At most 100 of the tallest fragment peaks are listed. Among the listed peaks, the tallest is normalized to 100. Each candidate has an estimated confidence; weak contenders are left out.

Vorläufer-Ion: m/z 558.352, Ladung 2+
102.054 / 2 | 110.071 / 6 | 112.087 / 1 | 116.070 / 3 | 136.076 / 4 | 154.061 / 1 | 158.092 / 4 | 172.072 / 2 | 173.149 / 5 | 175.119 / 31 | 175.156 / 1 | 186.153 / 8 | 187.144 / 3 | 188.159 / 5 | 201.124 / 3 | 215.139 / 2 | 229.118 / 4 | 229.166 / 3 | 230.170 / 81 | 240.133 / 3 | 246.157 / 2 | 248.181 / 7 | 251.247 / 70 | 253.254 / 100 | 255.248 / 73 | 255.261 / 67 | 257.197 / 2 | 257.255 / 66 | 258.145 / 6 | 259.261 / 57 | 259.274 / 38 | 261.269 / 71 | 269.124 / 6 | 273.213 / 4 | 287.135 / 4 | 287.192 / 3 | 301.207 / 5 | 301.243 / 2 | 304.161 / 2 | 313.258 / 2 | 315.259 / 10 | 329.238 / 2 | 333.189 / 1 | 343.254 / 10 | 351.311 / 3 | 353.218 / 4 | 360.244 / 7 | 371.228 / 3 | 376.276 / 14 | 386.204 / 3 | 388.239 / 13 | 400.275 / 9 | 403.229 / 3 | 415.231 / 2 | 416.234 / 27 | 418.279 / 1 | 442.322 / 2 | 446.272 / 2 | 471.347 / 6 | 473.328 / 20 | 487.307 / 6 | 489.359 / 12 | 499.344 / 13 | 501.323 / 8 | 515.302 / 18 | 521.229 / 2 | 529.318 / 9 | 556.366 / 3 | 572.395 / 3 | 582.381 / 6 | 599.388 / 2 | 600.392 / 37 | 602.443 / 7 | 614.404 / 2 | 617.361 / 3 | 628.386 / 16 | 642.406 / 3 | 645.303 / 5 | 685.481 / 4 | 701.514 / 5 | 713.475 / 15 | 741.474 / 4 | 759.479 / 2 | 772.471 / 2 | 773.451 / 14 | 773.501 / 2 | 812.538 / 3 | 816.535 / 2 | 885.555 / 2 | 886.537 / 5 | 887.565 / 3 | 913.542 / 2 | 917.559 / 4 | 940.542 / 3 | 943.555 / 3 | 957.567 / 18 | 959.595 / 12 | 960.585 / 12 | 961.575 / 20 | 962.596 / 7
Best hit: [TMT6plex]-LGVTIVER [90%]
Elemental formula: C47[13C]4H91N12[15N]O14
Explained intensity: 22%
Protein: arginine--tRNA ligase (MGAL_10B089618, A0A8B6FFP7)
Location: 329-336
Precursor neutral mass: 1114.689 Da
Order taken from the database: none
Peak identities: 102.054: E immonium, 112.087: R-NH3 immonium, 158.092: y1-NH3+, 175.119: y1+, 230.170: intact tag, 287.135: y2-NH3+, 304.161: y2+, 315.259: a1+, 343.254: b1+, 386.204: y3-NH3+, 400.275: b2+, 403.229: y3+, 471.347: a3+, 499.344: b3+, 572.395: a4+, 582.381: b4-H2O+, 600.392: b4+, 617.361: y5+, 685.481: a5+, 713.475: b5+, 773.451: y7+, 812.538: b6+

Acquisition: Species: Mytilus galloprovincialis. Recorded for this sample: material: oocytes; multiplexed conditions: seawater control, DMSO 1.5 M, ethylene glycol 1.5 M, each cryoprotectant with flash freezing or monitored slow freezing; fraction: 5. The digesting enzyme was trypsin. The instrument in this experiment was LTQ Orbitrap Elite.